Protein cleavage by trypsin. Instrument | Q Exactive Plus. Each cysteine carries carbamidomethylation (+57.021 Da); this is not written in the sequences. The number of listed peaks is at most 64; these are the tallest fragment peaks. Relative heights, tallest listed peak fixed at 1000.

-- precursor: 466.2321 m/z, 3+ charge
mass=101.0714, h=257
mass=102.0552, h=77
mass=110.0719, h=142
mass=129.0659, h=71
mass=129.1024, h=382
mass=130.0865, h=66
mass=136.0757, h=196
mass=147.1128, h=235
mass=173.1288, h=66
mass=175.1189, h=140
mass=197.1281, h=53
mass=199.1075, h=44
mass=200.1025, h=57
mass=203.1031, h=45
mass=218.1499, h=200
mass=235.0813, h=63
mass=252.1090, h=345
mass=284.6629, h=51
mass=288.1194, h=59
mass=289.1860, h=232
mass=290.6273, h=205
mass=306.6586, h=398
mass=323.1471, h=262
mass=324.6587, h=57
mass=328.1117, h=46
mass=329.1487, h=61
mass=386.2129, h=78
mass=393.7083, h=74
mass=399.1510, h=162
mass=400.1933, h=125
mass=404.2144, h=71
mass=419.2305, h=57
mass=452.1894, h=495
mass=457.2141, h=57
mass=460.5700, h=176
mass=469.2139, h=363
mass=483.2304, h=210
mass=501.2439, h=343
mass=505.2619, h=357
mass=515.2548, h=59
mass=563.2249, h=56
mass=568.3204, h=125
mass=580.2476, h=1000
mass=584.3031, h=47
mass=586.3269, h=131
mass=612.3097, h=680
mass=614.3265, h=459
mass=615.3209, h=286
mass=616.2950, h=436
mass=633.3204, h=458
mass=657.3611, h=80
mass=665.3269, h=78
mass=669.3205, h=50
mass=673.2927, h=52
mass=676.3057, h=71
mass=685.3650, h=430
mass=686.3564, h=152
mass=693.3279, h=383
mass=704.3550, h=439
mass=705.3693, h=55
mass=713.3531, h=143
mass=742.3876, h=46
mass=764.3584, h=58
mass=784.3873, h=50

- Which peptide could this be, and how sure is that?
  NHAEQLAQTDAAK (almost certain, 99%)

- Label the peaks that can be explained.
  y1 at 147.1128, y2 at 218.1499, y3 at 289.1860, y4 at 404.2144, y5 at 505.2619, y6 at 633.3204, y7 at 704.3550, b2 at 252.1090, b3 at 323.1471, b4 at 452.1894, b5 at 580.2476, b5 2+ at 290.6273, b6 at 693.3279, y1-H2O at 129.1024, y1-NH3 at 130.0865, y6-NH3 at 616.2950, b2-NH3 at 235.0813, b5-NH3 at 563.2249, b6-NH3 at 676.3057, internal AQ at 200.1025, internal TDA at 288.1194, immonium Q at 101.0714, immonium E at 102.0552, immonium H at 110.0719